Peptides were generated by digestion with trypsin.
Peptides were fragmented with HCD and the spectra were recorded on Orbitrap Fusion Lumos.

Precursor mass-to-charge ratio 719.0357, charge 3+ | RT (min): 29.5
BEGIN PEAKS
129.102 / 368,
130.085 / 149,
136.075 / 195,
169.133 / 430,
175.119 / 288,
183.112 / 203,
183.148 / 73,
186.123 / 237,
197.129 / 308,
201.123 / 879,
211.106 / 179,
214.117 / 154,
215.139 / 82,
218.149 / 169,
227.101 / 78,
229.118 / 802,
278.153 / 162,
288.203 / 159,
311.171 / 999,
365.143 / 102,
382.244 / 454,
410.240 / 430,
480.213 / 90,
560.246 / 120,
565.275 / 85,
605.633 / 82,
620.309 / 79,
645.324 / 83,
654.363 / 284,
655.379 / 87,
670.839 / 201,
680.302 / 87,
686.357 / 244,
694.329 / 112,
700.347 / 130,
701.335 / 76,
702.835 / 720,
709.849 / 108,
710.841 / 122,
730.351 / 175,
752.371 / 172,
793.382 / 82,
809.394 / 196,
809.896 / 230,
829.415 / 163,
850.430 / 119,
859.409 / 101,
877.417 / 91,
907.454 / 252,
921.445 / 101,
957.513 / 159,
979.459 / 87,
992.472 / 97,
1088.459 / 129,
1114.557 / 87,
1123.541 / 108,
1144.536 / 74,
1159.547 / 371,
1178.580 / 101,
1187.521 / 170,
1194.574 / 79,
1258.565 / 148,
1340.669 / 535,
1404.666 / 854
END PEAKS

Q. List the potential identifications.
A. EVIPVNVPEAQEEM(+15.99)KEVAK
Chance of being right: 0.99
Alternatives: nothing close

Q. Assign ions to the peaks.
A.
218.149,y2
850.430,y7
1178.580,y10
1404.666,y12
702.835,y12++
752.371,y13++
809.394,y14++
907.454,y16++
229.118,b2
129.102,y1-H2O
130.085,y1-NH3
1340.669,y12-CH4SO
670.839,y12-CH4SO++
694.329,y12-NH3++
211.106,b2-H2O
201.123,a2
311.171,internal PVN
410.240,internal PVNV
809.896,y14++ isotope

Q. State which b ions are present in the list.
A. b2.

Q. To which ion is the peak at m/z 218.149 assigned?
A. The ion y2 accounts for m/z 218.149: the last 2 residues (AK), charge 1+.

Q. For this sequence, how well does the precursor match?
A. We calculate m/z 719.0366, so the error is -1.2 ppm.

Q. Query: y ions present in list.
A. y2, y7, y10, y12, y13, y14 and y16.